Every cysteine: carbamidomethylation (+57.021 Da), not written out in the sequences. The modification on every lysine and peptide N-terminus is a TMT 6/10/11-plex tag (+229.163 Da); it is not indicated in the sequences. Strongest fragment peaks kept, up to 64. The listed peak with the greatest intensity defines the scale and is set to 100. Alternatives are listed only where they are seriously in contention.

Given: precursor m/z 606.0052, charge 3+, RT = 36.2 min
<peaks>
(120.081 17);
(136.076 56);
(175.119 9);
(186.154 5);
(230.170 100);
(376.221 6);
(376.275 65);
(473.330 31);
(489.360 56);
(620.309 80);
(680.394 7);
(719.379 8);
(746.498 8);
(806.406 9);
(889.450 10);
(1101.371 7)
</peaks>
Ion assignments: 136.076 immonium Y | 230.170 whole tag | 376.275 y1 | 489.360 y2 | 620.309 b4 | 719.379 b5 | 746.498 y5 | 806.406 b6 | 889.450 b7-H2O
Best hit: STSDVSTYGSILK
Reliability: 99%
Modified residues: only the fixed ones
Chemical formula: C74[13C]8H136N16[15N]2O27
Theoretical neutral mass: 1815.0031 Da
Error: -5.2 ppm
Bond coverage: 6 of 12

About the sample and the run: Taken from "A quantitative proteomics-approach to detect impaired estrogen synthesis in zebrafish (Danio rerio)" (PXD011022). Sample species: Danio rerio. Conditions of this sample: material: testis; time: 21 days exposure. Protease: trypsin. Measurements were performed with Q Exactive as the instrument.